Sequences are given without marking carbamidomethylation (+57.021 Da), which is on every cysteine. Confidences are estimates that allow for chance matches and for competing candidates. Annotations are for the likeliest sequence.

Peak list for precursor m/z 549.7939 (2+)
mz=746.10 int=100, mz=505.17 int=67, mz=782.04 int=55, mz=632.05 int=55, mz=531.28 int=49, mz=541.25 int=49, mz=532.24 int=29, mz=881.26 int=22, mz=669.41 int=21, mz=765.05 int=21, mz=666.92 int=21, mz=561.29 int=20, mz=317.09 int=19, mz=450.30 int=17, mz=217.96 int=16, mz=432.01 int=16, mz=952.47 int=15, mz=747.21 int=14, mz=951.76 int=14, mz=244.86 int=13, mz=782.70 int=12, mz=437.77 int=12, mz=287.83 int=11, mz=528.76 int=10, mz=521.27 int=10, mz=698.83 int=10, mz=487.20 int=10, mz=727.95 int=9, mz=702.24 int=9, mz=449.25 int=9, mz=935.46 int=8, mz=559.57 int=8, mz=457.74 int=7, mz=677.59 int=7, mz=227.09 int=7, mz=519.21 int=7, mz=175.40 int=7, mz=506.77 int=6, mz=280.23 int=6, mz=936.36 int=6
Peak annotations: 217.96 (y2), 317.09 (y3), 432.01 (y4), 561.29 (y5), 632.05 (y6), 746.10 (y7), 437.77 (y8(2+)), 666.92 (b6), 782.04 (b7), 881.26 (b8), 952.47 (b9), 449.25 (b4-H2O), 765.05 (b7-NH3), 747.21 (y7 isotope)
First choice: (pyro)-QLKNAEDVAK
Estimated confidence: 99%
Alternatives: -
Matched intensity: 49%; Backbone bonds with an ion: 8 of 9; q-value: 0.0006; Taxon: Trichococcus patagoniensis; Measured neutral mass: 1097.573 Da; Order not fixed by the main ion series: Q1-L2

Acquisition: The sample was obtained from Trichococcus patagoniensis. Conditions of this sample: strain: DSM 18806T; material: cells; treatment: growth at 30 °C; extract: French press lysate, in-gel tryptic digest; fraction: gel slice d. Enzyme used for proteolysis: trypsin. Mass spectrometer LTQ Orbitrap, fragmentation CID. Low-resolution MS/MS; allow 0.5 m/z on fragment masses.